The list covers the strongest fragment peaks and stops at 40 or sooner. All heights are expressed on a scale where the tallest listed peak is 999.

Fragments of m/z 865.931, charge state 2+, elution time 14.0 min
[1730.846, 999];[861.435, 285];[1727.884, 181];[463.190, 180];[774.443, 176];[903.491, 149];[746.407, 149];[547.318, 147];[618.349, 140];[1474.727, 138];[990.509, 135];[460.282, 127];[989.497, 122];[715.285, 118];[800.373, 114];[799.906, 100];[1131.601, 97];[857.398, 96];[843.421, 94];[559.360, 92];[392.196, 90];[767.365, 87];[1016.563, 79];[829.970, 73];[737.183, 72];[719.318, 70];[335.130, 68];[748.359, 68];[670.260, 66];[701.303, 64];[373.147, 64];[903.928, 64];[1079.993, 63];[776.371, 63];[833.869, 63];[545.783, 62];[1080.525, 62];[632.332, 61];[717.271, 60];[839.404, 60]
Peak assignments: 460.282 is y4, 559.360 is y5, 715.285 is b6, 774.443 is y7, 857.398 is p-NH3++, 903.491 is y8, 1016.563 is y9, 1131.601 is y10, 1474.727 is y13, 1730.846 is p
Rank 1: (+57.02)-AQDLDDLENTVATLR
Probability: 0.70
Precursor neutral mass: 1729.847 Da

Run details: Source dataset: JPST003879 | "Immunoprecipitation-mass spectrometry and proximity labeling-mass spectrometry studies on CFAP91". Derived from Mus musculus. Conditions of this sample: method: nanoLC-MS/MS, timsTOF Pro. The digestion used trypsin.